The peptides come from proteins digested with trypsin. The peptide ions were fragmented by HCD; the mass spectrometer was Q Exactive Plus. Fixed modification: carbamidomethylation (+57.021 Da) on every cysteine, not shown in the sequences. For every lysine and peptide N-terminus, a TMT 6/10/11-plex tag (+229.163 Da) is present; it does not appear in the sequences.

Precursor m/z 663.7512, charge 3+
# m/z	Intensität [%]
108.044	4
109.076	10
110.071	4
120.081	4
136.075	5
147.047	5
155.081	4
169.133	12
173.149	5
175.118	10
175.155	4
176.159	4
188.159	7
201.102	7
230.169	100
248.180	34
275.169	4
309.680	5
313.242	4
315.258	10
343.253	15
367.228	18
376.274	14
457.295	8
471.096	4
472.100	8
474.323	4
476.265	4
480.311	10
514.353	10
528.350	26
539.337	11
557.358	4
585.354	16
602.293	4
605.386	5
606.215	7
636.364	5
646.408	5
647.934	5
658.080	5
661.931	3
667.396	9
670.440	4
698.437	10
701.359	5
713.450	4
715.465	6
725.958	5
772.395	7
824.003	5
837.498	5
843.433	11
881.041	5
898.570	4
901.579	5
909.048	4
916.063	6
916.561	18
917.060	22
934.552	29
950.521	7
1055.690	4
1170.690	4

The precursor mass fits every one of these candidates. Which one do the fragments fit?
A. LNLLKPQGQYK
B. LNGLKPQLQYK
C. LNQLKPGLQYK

C = LNQLKPGLQYK.

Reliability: secure
Marked peaks: 376.274 y1, 539.337 y2, 667.396 y3, 837.498 y5, 934.552 y6, 646.408 y7 2+, 824.003 y10 2+, 343.253 b1, 457.295 b2, 585.354 b3, 698.437 b4, 1055.690 b5, 528.350 b5 2+, 605.386 b7 2+, 661.931 b8 2+, 725.958 b9 2+, 315.258 a1, 557.358 a3, 670.440 a4, 658.080 precursor-NH3 3+, 713.450 int. NQLK, 136.075 imm(Y), 230.169 tag ion